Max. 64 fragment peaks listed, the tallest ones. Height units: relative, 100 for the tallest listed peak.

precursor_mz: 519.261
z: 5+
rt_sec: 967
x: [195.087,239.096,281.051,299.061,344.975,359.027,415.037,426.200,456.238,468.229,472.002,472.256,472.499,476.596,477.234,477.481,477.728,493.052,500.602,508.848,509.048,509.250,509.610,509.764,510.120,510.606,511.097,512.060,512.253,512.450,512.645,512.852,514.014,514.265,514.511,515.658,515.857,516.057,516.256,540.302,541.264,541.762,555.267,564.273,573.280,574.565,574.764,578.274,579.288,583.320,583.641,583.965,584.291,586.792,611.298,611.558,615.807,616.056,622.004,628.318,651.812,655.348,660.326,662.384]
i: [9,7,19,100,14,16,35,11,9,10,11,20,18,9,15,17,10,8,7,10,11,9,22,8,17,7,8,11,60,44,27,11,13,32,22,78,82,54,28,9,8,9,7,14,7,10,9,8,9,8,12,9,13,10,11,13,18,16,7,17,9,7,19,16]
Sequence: EEKRKEEESKFEEMKKKHEN
P(correct): 90%
Next best: none found
Calculated monoisotopic mass: 2591.2650 Da | Bonds covered: 6 of 19 | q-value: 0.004 | From protein: Nucleobindin-2 (NUCB2, P80303) | Location: 197-216 | Taxon: Homo sapiens | Precursor neutral mass: 2591.269 Da | Order not shown by the fragments: E1-E7, E12-K15, K16-N20
Peak identities: 655.348 (y5); 586.792 (y9²⁺); 660.326 (y10²⁺); 512.253 (y12³⁺); 555.267 (y13³⁺); 573.280 (b9²⁺); 509.250 (y4-H2O); 578.274 (y9-NH3²⁺); 651.812 (y10-NH3²⁺); 456.238 (b7-H2O²⁺); 564.273 (b9-H2O²⁺); 628.318 (b10-H2O²⁺); 515.658 (p-H2O⁵⁺); 515.857 (p-NH3⁵⁺); 516.057 (p-NH3⁵⁺ iso1); 516.256 (p-NH3⁵⁺ iso2)

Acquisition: Source species: Homo sapiens. Note that the peptides were measured with no protease digestion. MS/MS acquired on Q Exactive HF.